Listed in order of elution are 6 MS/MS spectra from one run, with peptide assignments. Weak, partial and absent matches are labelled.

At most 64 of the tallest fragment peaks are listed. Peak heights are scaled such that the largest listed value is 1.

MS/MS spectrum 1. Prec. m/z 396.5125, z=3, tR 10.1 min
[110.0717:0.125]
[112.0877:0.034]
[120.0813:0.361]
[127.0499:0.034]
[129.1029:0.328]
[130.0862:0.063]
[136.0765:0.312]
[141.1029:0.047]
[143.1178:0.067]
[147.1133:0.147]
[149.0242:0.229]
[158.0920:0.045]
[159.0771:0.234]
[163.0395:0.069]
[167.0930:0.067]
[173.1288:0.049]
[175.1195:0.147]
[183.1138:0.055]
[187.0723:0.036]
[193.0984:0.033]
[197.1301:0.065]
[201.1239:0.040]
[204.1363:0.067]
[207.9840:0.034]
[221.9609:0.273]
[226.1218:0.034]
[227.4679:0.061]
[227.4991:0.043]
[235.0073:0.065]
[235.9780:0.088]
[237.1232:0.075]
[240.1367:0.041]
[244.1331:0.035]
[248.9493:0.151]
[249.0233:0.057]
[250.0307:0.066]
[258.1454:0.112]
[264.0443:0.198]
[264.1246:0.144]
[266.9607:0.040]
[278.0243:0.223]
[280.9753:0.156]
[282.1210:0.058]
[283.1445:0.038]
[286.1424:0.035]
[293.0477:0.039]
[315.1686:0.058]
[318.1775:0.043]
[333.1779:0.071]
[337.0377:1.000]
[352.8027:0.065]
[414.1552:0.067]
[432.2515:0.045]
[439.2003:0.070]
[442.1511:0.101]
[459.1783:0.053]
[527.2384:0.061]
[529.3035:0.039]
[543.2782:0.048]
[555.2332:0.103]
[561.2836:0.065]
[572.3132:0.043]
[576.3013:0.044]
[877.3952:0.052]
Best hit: FYGDEE(+57.02)KDK - long shot; else FYGDEEKD(+57.02)K - long shot
Positional isomers that this scan does not fully resolve.
Fragment assignments (best match):
- immonium F, 120.08
- y1-H2O, 129.10
- y1-NH3, 130.09
- immonium Y, 136.08
- y1, 147.11
- y2-H2O, 244.13
- a2, 283.14
- y7(2+), 439.20
- y4, 576.30
- y7, 877.40

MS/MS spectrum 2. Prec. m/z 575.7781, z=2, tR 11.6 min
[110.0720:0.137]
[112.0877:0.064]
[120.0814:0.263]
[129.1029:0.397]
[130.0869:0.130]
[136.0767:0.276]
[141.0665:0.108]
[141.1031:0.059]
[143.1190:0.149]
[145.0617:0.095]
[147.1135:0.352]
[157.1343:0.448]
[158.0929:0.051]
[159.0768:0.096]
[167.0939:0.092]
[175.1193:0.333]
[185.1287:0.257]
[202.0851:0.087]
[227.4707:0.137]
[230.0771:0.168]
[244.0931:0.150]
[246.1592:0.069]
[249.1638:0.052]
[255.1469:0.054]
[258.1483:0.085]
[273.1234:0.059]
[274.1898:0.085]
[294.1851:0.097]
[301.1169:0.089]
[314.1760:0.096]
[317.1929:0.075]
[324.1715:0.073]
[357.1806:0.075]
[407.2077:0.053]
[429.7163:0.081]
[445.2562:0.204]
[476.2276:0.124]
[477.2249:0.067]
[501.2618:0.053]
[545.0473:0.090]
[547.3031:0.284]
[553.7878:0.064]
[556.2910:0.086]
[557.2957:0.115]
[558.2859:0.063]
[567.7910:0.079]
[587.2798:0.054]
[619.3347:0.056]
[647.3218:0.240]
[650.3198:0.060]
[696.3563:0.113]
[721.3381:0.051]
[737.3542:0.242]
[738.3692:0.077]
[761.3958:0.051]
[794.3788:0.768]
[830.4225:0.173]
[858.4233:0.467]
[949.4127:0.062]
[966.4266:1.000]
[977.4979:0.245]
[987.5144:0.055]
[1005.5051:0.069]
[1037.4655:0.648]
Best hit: IAD(+57.02)GYEQAAR - likely
Fragment assignments:
- immonium R-NH3, 112.09
- immonium Y, 136.08
- a2, 157.13
- y1-NH3, 158.09
- y1, 175.12
- b2, 185.13
- int. D(+57.02)G, 230.08
- int. AD(+57.02), 244.09
- y2, 246.16
- int. AD(+57.02)G, 301.12
- y3, 317.19
- b3, 357.18
- y4, 445.26
- y5-H2O, 556.29
- y6, 737.35
- y7, 794.38
- y8-NH3, 949.41
- y8, 966.43
- y9, 1037.47

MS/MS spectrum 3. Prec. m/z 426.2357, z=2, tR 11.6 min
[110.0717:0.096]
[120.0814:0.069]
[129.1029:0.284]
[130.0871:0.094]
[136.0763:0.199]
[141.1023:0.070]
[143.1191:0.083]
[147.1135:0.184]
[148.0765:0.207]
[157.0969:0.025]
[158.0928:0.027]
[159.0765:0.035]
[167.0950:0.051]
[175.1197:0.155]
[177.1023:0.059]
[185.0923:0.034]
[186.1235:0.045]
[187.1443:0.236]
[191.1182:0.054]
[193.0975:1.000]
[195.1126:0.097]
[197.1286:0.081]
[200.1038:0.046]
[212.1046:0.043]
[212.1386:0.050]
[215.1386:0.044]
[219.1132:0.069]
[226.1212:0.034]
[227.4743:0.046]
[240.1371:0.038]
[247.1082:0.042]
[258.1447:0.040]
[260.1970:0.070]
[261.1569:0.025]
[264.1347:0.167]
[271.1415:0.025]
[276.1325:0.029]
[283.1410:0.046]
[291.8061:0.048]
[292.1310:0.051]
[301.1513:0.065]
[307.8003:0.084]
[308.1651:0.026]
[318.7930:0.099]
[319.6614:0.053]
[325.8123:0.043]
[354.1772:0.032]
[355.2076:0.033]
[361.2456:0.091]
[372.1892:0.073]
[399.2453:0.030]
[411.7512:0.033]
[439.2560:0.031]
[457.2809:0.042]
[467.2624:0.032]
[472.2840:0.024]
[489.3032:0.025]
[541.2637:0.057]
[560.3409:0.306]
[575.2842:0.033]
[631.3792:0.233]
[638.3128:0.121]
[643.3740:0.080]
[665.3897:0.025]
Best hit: (+57.02)-AYAKDVK - long shot
Fragment assignments:
- y1-H2O, 129.10
- y1-NH3, 130.09
- immonium Y, 136.08
- y1, 147.11
- a2, 264.13
- b2, 292.13
- y4-NH3, 472.28
- y4, 489.30
- y5, 560.34

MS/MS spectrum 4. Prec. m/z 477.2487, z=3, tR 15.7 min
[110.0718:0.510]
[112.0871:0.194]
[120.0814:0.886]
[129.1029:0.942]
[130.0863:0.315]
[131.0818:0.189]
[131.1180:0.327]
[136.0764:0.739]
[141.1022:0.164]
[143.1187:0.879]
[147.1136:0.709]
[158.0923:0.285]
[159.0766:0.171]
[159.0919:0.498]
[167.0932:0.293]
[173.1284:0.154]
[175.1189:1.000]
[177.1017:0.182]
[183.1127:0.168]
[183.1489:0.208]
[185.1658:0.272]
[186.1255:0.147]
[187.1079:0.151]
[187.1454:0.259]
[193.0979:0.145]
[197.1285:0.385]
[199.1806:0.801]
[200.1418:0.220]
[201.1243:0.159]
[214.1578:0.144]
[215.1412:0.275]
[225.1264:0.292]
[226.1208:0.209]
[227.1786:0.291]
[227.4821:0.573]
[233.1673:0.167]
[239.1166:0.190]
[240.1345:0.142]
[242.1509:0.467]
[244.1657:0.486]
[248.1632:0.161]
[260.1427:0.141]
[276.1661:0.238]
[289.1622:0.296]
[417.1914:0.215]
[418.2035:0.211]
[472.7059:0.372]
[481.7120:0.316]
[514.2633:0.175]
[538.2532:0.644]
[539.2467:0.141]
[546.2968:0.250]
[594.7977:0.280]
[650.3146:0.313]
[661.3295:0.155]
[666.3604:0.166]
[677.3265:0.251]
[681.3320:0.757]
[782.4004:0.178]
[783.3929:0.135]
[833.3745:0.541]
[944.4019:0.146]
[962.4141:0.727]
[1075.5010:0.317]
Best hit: LQLLED(+57.02)DKENR - likely
Fragment assignments:
- immonium R-NH3, 112.09
- y1-NH3, 158.09
- y1, 175.12
- a2, 214.16
- b2-NH3, 225.13
- b2, 242.15
- y2, 289.16
- y6(2+), 417.19
- y3, 418.20
- y7-H2O(2+), 472.71
- y7(2+), 481.71
- y8(2+), 538.25
- y4, 546.30
- y9(2+), 594.80
- y10-NH3(2+), 650.31
- y5, 661.33
- y6, 833.37
- y7-H2O, 944.40
- y7, 962.41
- y8, 1075.50

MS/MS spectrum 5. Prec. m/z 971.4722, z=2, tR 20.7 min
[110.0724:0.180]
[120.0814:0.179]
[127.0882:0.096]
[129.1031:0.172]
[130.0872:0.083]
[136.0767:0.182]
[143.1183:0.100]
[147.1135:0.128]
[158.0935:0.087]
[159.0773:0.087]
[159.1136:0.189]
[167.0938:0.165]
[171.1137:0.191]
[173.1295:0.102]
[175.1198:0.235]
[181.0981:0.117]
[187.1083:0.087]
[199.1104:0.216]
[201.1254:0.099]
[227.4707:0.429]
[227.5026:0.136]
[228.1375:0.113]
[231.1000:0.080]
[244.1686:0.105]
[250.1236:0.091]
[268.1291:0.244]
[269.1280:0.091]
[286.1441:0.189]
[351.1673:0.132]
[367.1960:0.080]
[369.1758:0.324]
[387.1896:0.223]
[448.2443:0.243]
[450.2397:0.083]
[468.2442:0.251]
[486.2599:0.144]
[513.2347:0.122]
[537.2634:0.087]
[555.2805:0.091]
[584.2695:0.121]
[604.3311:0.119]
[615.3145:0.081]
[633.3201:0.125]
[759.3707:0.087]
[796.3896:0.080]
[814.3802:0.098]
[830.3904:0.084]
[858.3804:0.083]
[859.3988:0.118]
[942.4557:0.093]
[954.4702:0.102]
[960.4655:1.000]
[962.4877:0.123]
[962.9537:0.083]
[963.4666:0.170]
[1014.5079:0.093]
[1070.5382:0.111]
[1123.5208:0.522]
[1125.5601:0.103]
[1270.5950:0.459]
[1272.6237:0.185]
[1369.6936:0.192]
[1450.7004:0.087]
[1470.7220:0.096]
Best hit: SVPTSTVFYPSD(+57.02)GVATEK - toss-up
Fragment assignments:
- immonium F, 120.08
- y1-H2O, 129.10
- y1-NH3, 130.09
- immonium Y, 136.08
- y1, 147.11
- a2, 159.11
- b2, 187.11
- b4-H2O, 367.20
- int. PTST, 387.19
- y4, 448.24
- int. PTSTV, 486.26
- int. PSD(+57.02)GV, 513.23
- b6-H2O, 555.28
- int. PSD(+57.02)GVA, 584.27
- y6, 604.33
- y9-H2O, 942.46
- y9, 960.47
- precursor-H2O(2+), 962.49
- precursor-NH3(2+), 962.95
- y10, 1123.52
- y11, 1270.60
- y13, 1470.72

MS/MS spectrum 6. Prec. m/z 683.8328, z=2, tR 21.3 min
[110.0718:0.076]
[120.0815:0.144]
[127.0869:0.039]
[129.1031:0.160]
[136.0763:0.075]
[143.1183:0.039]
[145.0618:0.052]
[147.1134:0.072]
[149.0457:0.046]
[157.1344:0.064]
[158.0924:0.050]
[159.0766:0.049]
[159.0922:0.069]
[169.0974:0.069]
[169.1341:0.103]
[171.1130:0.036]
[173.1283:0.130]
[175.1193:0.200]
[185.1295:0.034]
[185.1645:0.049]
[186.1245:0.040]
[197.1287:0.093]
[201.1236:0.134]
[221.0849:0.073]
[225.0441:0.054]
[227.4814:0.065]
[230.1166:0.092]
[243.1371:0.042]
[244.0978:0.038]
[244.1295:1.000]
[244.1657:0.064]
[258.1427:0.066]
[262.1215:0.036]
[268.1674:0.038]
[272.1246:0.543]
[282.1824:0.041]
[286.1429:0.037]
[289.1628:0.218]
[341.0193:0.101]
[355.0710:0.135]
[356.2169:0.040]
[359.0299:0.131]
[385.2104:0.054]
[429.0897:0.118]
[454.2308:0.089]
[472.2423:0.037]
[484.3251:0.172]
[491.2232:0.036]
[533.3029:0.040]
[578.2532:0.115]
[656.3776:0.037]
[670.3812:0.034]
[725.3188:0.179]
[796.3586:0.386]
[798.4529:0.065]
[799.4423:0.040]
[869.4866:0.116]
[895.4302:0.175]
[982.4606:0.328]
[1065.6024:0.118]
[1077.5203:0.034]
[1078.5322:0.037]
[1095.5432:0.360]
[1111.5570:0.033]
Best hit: D(+57.02)VLSVAFSSDNR - toss-up; else (+57.02)-DVLSVAFSSDNR - long shot
Positional isomers that this scan does not fully resolve.
Fragment assignments (best match):
- immonium F, 120.08
- int. VA-CO, 143.12
- a1, 145.06
- y1-NH3, 158.09
- int. VA, 171.11
- int. LS-CO, 173.13
- y1, 175.12
- int. LS, 201.12
- a2, 244.13
- b2, 272.12
- y2, 289.16
- b3, 385.21
- b4-H2O, 454.23
- b4, 472.24
- y4, 491.22
- y5, 578.25
- y6, 725.32
- y7, 796.36
- y8, 895.43
- y9, 982.46
- y10, 1095.54

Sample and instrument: Organism: Homo sapiens. The study asks how loss of the VHL E3 ligase drives clear cell renal cell carcinoma, and proposes that VHL binds the m6A demethylase FTO and acts as an adaptor for CK2 phosphorylation of FTO. Two proteomics runs are deposited, likely from interaction or phosphorylation analysis of cultured cells. Enzyme used for proteolysis: trypsin. Fragmentation by HCD; spectra measured on Q Exactive HF.